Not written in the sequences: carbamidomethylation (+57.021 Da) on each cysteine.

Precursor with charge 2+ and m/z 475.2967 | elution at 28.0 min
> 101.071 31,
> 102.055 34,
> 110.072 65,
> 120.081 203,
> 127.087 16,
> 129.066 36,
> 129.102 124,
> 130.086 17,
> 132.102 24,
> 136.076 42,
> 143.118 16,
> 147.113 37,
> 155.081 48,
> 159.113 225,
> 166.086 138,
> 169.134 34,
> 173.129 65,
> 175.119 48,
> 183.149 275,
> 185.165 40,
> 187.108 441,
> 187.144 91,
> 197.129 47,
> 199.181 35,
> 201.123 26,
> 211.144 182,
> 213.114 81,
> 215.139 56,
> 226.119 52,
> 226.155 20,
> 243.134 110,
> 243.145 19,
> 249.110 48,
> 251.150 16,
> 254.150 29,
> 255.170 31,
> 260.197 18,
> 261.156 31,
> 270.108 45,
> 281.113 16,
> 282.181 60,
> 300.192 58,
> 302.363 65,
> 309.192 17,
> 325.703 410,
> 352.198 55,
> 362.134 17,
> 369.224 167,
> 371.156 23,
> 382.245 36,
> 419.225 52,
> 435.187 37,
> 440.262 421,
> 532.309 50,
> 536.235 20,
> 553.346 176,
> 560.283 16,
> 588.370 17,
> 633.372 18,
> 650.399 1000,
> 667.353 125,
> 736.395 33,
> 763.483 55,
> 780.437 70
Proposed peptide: SVIPIAPPR
Confidence: confident
Alternatives: n/a
PTMs: none
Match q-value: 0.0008
Measured neutral mass: 948.579 Da
Specificity: one end was not made by the enzyme
What each peak is:
a2	159.11
y1	175.12
int(IP-CO)	183.15
b2	187.11
int(IP)	211.14
b3-H2O	282.18
b3	300.19
y6++	325.70
y3-NH3	352.20
y3	369.22
y7++	382.25
y4	440.26
y5	553.35
y6-NH3	633.37
y6	650.40
y7	763.48

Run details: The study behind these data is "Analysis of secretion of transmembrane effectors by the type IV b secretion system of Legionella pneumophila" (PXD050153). This sample is of Legionella pneumophila origin. Digestion was done with trypsin. Tandem mass spectra were obtained on Q Exactive by means of HCD fragmentation.